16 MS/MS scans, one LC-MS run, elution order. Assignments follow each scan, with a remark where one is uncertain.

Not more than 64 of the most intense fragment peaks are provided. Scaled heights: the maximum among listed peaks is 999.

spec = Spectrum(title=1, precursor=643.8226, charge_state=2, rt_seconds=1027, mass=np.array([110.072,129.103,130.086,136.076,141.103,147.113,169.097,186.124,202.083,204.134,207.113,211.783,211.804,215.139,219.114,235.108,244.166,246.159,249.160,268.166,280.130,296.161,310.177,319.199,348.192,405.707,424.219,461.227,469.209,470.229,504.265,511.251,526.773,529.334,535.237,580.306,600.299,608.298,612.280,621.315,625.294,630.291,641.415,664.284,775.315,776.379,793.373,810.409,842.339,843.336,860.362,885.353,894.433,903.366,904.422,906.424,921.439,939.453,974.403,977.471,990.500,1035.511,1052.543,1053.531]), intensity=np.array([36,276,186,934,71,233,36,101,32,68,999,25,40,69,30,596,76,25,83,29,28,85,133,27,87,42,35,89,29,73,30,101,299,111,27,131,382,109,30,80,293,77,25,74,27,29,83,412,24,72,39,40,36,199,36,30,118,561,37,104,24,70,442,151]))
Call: AYIEK[Carbamidomethyl]NSNYK (prob. 0.75); other (prob. 0.25)
Measured neutral mass: 1285.631 Da
Interpreted peaks: {"147.113": "y1", "310.177": "y2", "424.219": "y3", "511.251": "y4", "625.294": "y5", "810.409": "y6", "405.707": "y6²⁺", "939.453": "y7", "470.229": "y7²⁺", "1052.543": "y8", "526.773": "y8²⁺", "608.298": "y9²⁺", "235.108": "b2", "348.192": "b3", "977.471": "b8", "129.103": "y1-H2O", "130.086": "y1-NH3", "921.439": "y7-H2O", "461.227": "y7-H2O²⁺", "1035.511": "y8-NH3", "207.113": "a2", "202.083": "internal-NS", "136.076": "imm(Y)"}

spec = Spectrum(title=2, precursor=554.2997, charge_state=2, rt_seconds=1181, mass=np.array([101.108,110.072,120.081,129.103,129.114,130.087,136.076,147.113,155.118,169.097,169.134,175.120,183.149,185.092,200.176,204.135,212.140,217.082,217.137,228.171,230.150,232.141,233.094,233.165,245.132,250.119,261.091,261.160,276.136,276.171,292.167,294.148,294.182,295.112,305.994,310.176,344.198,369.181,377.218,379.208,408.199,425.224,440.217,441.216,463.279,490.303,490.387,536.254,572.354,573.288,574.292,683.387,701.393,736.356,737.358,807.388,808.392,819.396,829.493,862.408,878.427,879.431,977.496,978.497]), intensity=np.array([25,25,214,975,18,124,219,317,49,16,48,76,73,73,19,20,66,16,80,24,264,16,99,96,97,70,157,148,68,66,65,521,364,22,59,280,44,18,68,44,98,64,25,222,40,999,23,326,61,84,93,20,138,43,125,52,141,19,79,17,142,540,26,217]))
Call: KVAAYGHFGR picked at isotope +2 (prob. 0.90)
Explained intensity: 25% | Backbone bonds with an ion: 8 of 9 | Source protein: S-adenosylmethionine synthase (metK, Q18CL7) | Measured neutral mass: 1106.585 Da (M+2 peak)
Interpreted peaks: {"175.120": "y1", "232.141": "y2", "379.208": "y3", "573.288": "y5", "736.356": "y6", "807.388": "y7", "878.427": "y8", "977.496": "y9", "228.171": "b2", "101.108": "a1", "200.176": "a2", "110.072": "imm(H)", "120.081": "imm(F)", "129.114": "imm(R)", "136.076": "imm(Y)", "574.292": "y5 13C", "737.358": "y6 13C", "808.392": "y7 13C", "879.431": "y8 13C", "978.497": "y9 13C"}

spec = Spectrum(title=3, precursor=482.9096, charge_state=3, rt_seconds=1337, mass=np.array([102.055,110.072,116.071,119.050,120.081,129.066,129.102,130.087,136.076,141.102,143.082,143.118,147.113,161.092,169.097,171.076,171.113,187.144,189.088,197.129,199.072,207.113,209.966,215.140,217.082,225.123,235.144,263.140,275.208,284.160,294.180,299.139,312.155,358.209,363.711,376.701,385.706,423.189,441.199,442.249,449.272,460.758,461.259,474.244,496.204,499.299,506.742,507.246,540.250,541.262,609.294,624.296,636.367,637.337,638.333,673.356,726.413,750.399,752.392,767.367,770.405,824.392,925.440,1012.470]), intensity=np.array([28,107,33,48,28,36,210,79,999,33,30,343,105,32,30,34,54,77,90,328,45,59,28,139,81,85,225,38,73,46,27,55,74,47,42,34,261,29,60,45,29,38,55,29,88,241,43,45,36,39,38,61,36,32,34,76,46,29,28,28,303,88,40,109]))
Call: GIYVSTGSAC[Carbamidomethyl]SSKK picked at isotope +2 (prob. 0.99)
Explained intensity: 39% | Backbone bonds with an ion: 9 of 13 | Source protein: Cysteine desulfurase (iscS1, Q189U9) | Measured neutral mass: 1445.707 Da (M+2 peak)
Interpreted peaks: {"147.113": "y1", "275.208": "y2", "449.272": "y4", "609.294": "y5", "767.367": "y7", "824.392": "y8", "925.440": "y9", "1012.470": "y10", "506.742": "y10²⁺", "171.113": "b2", "129.102": "y1-H2O", "130.087": "y1-NH3", "143.118": "a2", "136.076": "imm(Y)", "507.246": "y10²⁺ 13C"}

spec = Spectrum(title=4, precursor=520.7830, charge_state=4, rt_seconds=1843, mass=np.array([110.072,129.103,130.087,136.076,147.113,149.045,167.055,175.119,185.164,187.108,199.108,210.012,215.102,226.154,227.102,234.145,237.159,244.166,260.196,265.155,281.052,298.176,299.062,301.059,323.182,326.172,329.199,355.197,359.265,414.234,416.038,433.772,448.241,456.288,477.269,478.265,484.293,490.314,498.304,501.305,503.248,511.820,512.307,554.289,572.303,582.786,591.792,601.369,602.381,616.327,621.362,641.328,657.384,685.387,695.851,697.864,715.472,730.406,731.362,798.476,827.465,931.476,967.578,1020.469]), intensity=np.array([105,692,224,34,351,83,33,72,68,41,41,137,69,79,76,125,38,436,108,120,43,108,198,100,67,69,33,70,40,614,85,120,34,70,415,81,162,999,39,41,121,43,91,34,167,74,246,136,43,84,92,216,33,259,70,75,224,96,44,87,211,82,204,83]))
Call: VKESGALLVGGHTVDDKEPK picked at isotope +1 (prob. 0.99)
Explained intensity: 37% | Backbone bonds with an ion: 11 of 19 | Source protein: Selenide, water dikinase (selD, Q182I1) | Measured neutral mass: 2079.103 Da (M+1 peak)
Interpreted peaks: {"147.113": "y1", "244.166": "y2", "187.108": "y3²⁺", "501.305": "y4", "616.327": "y5", "731.362": "y6", "931.476": "y8", "591.792": "y11²⁺", "641.328": "y12²⁺", "697.864": "y13²⁺", "572.303": "b6", "685.387": "b7", "798.476": "b8", "129.103": "y1-H2O", "130.087": "y1-NH3", "226.154": "y2-H2O", "355.197": "y3-H2O", "582.786": "y11-H2O²⁺", "554.289": "b6-H2O", "110.072": "imm(H)"}

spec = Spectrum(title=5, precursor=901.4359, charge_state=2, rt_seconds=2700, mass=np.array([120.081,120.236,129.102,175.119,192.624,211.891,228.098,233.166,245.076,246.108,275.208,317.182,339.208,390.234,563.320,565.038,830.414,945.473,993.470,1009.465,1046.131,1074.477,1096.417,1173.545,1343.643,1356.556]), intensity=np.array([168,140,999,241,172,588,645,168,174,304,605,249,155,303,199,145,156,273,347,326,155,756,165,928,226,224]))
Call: STGVNGIVDEYNYN[Deamidated]KK (prob. 0.90)
Explained intensity: 58% | Backbone bonds with an ion: 7 of 15 | Measured neutral mass: 1800.857 Da
Interpreted peaks: {"275.208": "y2", "390.234": "y3", "830.414": "y6", "1074.477": "y8", "1173.545": "y9", "1343.643": "y11", "246.108": "b3", "129.102": "y1-H2O", "228.098": "b3-H2O", "245.076": "internal-DE"}

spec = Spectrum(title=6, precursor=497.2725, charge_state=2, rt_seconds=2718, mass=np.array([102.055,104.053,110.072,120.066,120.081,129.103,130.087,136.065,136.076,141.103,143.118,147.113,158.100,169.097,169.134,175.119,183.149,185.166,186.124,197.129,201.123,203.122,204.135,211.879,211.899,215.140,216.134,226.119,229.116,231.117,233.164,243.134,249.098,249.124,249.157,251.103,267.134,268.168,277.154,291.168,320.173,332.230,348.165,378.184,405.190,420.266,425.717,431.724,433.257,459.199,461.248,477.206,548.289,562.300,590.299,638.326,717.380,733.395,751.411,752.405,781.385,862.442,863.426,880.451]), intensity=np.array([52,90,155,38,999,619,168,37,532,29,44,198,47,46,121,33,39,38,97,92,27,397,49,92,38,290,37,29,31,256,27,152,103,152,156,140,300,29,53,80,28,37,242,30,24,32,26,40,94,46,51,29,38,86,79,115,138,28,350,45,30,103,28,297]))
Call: IEID[Dehydrated]HISGK (prob. 0.85); other (prob. 0.15)
Explained intensity: 41% | Backbone bonds with an ion: 7 of 8 | Source protein: 5-nitroimidazole antibiotic resistance protein (CD630_14590, Q18BX7) | Measured neutral mass: 992.530 Da
Interpreted peaks: {"147.113": "y1", "204.135": "y2", "291.168": "y3", "638.326": "y6", "751.411": "y7", "880.451": "y8", "243.134": "b2", "590.299": "b5", "129.103": "y1-H2O", "130.087": "y1-NH3", "186.124": "y2-H2O", "733.395": "y7-H2O", "862.442": "y8-H2O", "863.426": "y8-NH3", "431.724": "y8-H2O²⁺", "215.140": "a2", "562.300": "a5", "348.165": "internal-ID[Dehydrated]H", "461.248": "internal-ID[Dehydrated]HI", "102.055": "imm(E)", "110.072": "imm(H)"}

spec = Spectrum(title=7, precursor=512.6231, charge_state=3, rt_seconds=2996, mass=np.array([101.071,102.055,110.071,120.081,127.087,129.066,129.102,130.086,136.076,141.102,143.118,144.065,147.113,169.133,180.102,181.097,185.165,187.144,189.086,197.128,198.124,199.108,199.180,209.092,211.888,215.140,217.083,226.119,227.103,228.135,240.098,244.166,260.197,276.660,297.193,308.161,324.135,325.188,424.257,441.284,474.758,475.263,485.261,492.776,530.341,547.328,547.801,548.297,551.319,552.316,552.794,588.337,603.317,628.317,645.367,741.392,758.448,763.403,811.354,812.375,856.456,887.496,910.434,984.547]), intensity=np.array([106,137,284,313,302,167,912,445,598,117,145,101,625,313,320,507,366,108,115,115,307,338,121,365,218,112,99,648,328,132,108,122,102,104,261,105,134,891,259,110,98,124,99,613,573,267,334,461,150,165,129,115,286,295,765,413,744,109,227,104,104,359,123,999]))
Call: [Delta:H(2)C(2)]-QAVVQPEIDNIRK (prob. 0.85); other (prob. 0.15)
Explained intensity: 60% | Backbone bonds with an ion: 9 of 12 | Source protein: Glutamate synthase (aspB1, Q18C58) | Measured neutral mass: 1534.847 Da
Interpreted peaks: {"147.113": "y1", "530.341": "y4", "645.367": "y5", "758.448": "y6", "887.496": "y7", "984.547": "y8", "492.776": "y8²⁺", "226.119": "b2", "325.188": "b3", "424.257": "b4", "552.316": "b5", "129.102": "y1-H2O", "130.086": "y1-NH3", "547.801": "y9-H2O²⁺", "548.297": "y9-NH3²⁺", "209.092": "b2-NH3", "308.161": "b3-NH3", "127.087": "a1", "198.124": "a2", "297.193": "a3", "199.108": "internal-PE-CO", "227.103": "internal-PE", "228.135": "internal-VQ", "101.071": "imm(Q)", "102.055": "imm(E)"}

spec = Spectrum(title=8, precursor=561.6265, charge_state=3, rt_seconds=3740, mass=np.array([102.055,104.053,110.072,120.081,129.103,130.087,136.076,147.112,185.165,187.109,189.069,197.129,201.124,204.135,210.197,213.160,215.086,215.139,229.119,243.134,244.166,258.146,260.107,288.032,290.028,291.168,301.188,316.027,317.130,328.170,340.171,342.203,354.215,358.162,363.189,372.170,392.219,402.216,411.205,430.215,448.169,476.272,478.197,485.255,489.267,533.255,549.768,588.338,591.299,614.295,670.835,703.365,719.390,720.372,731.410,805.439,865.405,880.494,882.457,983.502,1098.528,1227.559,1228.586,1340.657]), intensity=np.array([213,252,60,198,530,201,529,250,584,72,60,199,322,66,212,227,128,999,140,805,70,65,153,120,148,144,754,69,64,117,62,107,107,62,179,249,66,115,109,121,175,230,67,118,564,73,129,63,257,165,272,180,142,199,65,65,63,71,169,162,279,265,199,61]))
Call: LEVLEDTYKDLSEK picked at isotope +1 (prob. 0.99)
Explained intensity: 58% | Backbone bonds with an ion: 11 of 13 | Source protein: Peptide chain release factor 1 (prfA, Q180Y2) | Measured neutral mass: 1681.858 Da (M+1 peak)
Interpreted peaks: {"147.112": "y1", "363.189": "y3", "476.272": "y4", "591.299": "y5", "719.390": "y6", "882.457": "y7", "983.502": "y8", "1098.528": "y9", "549.768": "y9²⁺", "1227.559": "y10", "614.295": "y10²⁺", "1340.657": "y11", "670.835": "y11²⁺", "720.372": "y12²⁺", "243.134": "b2", "342.203": "b3", "129.103": "y1-H2O", "130.087": "y1-NH3", "258.146": "y2-H2O", "215.139": "a2", "185.165": "internal-VL-CO", "201.124": "internal-LS", "213.160": "internal-VL", "229.119": "internal-EV", "358.162": "internal-LED", "102.055": "imm(E)", "136.076": "imm(Y)"}

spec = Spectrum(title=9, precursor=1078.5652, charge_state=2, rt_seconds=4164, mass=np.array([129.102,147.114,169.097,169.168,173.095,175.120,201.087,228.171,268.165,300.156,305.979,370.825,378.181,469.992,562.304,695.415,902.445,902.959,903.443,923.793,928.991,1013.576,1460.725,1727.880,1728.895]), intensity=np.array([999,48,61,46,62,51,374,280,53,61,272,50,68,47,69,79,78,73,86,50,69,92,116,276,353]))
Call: AEVKPAVGC[Carbamidomethyl]TEPVALALAC[Carbamidomethyl]AK picked at isotope +1 (prob. 0.90)
Explained intensity: 70% | Backbone bonds with an ion: 8 of 20 | Source protein: UPF0597 protein CD630_32320 (CD630_32320, Q17ZX7) | Measured neutral mass: 2155.116 Da (M+1 peak)
Interpreted peaks: {"147.114": "y1", "378.181": "y3", "562.304": "y5", "1013.576": "y10", "1460.725": "y14", "1727.880": "y17", "201.087": "b2", "300.156": "b3", "695.415": "b7", "129.102": "y1-H2O", "173.095": "a2", "268.165": "internal-PAV", "1728.895": "y17 13C"}

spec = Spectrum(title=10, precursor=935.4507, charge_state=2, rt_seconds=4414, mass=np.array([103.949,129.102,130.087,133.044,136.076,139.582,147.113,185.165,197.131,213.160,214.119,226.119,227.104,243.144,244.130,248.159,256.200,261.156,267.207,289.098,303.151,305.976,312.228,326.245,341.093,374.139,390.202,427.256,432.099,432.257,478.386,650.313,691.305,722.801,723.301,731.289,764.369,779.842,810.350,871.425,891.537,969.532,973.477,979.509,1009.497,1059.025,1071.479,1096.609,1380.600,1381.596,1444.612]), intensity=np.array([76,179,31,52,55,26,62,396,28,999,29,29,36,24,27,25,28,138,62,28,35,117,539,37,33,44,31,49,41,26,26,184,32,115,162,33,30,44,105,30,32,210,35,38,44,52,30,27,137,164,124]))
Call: IVVLPEM[Oxidation]FNC[Carbamidomethyl]PYENK picked at isotope +1 (prob. 0.99)
Explained intensity: 73% | Backbone bonds with an ion: 8 of 14 | Source protein: Carbon-nitrogen hydrolase (CD630_04870, Q188T2) | Measured neutral mass: 1868.887 Da (M+1 peak)
Interpreted peaks: {"147.113": "y1", "261.156": "y2", "390.202": "y3", "650.313": "y5", "810.350": "y6", "1444.612": "y11", "722.801": "y11²⁺", "213.160": "b2", "312.228": "b3", "129.102": "y1-H2O", "130.087": "y1-NH3", "243.144": "y2-H2O", "244.130": "y2-NH3", "1380.600": "y11-CH4SO", "185.165": "a2", "227.104": "internal-PE", "374.139": "internal-PEM[Oxidation]", "133.044": "imm(C(cam))", "136.076": "imm(Y)", "723.301": "y11²⁺ 13C", "1381.596": "y11-CH4SO 13C"}

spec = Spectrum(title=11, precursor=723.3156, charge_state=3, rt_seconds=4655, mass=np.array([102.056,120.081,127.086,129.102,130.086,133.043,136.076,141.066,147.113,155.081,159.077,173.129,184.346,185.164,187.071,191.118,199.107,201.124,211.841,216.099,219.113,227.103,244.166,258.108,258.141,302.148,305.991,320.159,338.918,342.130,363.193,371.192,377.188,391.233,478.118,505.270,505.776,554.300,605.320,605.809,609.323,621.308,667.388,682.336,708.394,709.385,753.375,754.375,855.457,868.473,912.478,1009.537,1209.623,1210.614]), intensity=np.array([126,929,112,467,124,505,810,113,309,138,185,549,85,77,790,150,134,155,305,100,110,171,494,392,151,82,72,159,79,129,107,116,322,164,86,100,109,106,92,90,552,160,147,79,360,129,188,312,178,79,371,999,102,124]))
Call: GEAFMTNSC[Carbamidomethyl]C[Carbamidomethyl]PGFVGYIEK picked at isotope +1 (prob. 0.90)
Explained intensity: 63% | Backbone bonds with an ion: 8 of 18 | Source protein: Iron-dependent hydrogenase (CD630_08930, Q18A87) | Measured neutral mass: 2166.925 Da (M+1 peak)
Interpreted peaks: {"147.113": "y1", "609.323": "y5", "708.394": "y6", "855.457": "y7", "912.478": "y8", "1009.537": "y9", "505.270": "y9²⁺", "187.071": "b2", "258.108": "b3", "129.102": "y1-H2O", "130.086": "y1-NH3", "258.141": "y2-H2O", "159.077": "a2", "127.086": "internal-PG-CO", "155.081": "internal-PG", "191.118": "internal-AF-CO", "216.099": "internal-TN", "219.113": "internal-AF", "302.148": "internal-PGF", "320.159": "internal-VGY", "102.056": "imm(E)", "120.081": "imm(F)", "133.043": "imm(C(cam))", "136.076": "imm(Y)"}

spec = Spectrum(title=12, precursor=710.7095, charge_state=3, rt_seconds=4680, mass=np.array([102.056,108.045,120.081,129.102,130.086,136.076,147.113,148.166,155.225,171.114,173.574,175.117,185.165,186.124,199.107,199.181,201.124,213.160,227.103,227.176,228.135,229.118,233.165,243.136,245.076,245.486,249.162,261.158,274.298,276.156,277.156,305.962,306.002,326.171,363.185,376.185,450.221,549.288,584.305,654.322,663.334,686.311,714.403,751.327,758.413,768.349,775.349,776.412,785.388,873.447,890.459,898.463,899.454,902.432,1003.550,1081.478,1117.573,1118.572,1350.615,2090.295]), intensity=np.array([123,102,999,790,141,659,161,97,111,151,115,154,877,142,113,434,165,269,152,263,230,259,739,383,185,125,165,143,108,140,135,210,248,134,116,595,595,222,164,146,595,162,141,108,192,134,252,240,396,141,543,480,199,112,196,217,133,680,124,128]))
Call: VIENQSNLIDLNLNVSSEK picked at isotope +1 (prob. 0.99)
Explained intensity: 43% | Backbone bonds with an ion: 14 of 18 | Source protein: DUF4364 family protein (CD630_32500, Q17ZZ7) | Measured neutral mass: 2129.107 Da (M+1 peak)
Interpreted peaks: {"147.113": "y1", "276.156": "y2", "363.185": "y3", "450.221": "y4", "549.288": "y5", "663.334": "y6", "776.412": "y7", "890.459": "y8", "1003.550": "y9", "1118.572": "y10", "213.160": "b2", "584.305": "b5", "785.388": "b7", "898.463": "b8", "129.102": "y1-H2O", "130.086": "y1-NH3", "758.413": "y7-H2O", "768.349": "b7-NH3", "185.165": "a2", "102.056": "imm(E)"}

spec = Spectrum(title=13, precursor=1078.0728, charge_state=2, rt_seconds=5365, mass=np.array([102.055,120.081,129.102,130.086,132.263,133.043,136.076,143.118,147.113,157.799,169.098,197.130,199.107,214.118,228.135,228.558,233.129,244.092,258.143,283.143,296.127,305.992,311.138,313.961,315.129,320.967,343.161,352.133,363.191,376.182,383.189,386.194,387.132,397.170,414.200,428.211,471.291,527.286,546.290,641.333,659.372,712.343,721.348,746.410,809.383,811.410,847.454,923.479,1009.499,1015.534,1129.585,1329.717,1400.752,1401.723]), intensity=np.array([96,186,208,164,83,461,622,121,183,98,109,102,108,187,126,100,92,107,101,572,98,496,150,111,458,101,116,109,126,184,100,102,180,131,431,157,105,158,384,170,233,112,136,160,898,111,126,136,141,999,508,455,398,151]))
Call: VNEAINLASLNPATSLGINDK picked at isotope +1 (prob. 0.99)
Explained intensity: 55% | Backbone bonds with an ion: 15 of 20 | Source protein: N-acetylglucosamine-6-phosphate deacetylase (nagA, Q18AL1) | Measured neutral mass: 2154.131 Da (M+1 peak)
Interpreted peaks: {"147.113": "y1", "376.182": "y3", "546.290": "y5", "659.372": "y6", "746.410": "y7", "847.454": "y8", "1015.534": "y10", "1129.585": "y11", "1329.717": "y13", "1400.752": "y14", "214.118": "b2", "343.161": "b3", "414.200": "b4", "527.286": "b5", "641.333": "b6", "129.102": "y1-H2O", "130.086": "y1-NH3", "397.170": "b4-NH3", "169.098": "internal-PA", "228.135": "internal-IN", "244.092": "internal-NE", "258.143": "internal-SLG", "283.143": "internal-NPA", "315.129": "internal-NEA", "102.055": "imm(E)"}

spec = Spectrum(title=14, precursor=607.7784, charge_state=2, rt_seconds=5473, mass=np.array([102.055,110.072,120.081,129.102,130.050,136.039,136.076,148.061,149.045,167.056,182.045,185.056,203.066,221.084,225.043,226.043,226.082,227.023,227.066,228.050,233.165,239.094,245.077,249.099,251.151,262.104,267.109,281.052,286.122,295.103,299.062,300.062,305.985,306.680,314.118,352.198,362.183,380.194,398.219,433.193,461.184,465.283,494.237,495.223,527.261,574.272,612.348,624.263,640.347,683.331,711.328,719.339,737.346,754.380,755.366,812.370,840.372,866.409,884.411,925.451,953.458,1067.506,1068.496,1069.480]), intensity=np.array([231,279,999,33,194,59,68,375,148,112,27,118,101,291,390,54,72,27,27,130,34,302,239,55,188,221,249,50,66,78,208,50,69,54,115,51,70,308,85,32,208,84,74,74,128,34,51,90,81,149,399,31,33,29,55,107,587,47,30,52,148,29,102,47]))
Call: C[Pyro-carbamidomethyl]GLFLHEINE (prob. 0.70); other (prob. 0.30)
Measured neutral mass: 1213.542 Da
Interpreted peaks: {"148.061": "y1", "262.104": "y2", "754.380": "y6", "314.118": "b3", "461.184": "b4", "574.272": "b5", "711.328": "b6", "840.372": "b7", "953.458": "b8", "1067.506": "b9", "130.050": "y1-H2O", "245.077": "y2-NH3", "624.263": "y5-NH3", "737.346": "y6-NH3", "884.411": "y7-NH3", "286.122": "a3", "433.193": "a4", "683.331": "a6", "249.099": "internal-HE-H2O", "251.151": "internal-LH", "267.109": "internal-HE", "362.183": "internal-LHE-H2O", "380.194": "internal-LHE", "398.219": "internal-FLH", "494.237": "internal-HEIN", "527.261": "internal-FLHE", "102.055": "imm(E)", "110.072": "imm(H)", "120.081": "imm(F)"}

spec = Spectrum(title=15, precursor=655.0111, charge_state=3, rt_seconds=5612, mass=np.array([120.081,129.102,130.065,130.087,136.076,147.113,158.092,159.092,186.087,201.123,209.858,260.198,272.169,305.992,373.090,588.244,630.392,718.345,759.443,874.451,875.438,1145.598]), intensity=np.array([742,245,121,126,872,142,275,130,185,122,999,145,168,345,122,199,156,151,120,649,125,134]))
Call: NAGASGFLVGTLDEGEALIK picked at isotope +1 (prob. 0.90)
Explained intensity: 50% | Backbone bonds with an ion: 7 of 19 | Source protein: Amino acid racemase (CD630_28190, Q183Q8) | Measured neutral mass: 1962.011 Da (M+1 peak)
Interpreted peaks: {"147.113": "y1", "260.198": "y2", "630.392": "y6", "1145.598": "y11", "186.087": "b2", "718.345": "b8", "874.451": "b10", "129.102": "y1-H2O", "130.087": "y1-NH3", "588.244": "b7-NH3", "158.092": "a2", "120.081": "imm(F)"}

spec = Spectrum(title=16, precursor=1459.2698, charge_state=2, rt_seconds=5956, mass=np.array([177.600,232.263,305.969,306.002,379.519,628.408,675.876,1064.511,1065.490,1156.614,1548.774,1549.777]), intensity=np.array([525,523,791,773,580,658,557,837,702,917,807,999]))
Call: KDLVSLTDANVIVSGGLGLGGPEGFEMLK picked at isotope +1 (prob. 0.60); other (prob. 0.40)
Measured neutral mass: 2916.525 Da (M+1 peak)
Interpreted peaks: {"1064.511": "y10", "1548.774": "y16", "1156.614": "b11", "1549.777": "y16 13C"}

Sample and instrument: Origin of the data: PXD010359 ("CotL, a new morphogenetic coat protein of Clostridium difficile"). Source species: Clostridioides difficile 630. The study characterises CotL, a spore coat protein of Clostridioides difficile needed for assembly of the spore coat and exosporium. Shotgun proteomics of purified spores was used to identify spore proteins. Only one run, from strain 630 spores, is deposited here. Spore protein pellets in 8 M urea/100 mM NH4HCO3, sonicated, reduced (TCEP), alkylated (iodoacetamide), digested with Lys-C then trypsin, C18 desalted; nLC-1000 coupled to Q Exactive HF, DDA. Recorded for this sample: strain: 630; material: spores; extract: total spore proteins, urea 8 M. The enzyme used for digestion was trypsin. Spectra from Q Exactive HF, fragmentation method HCD.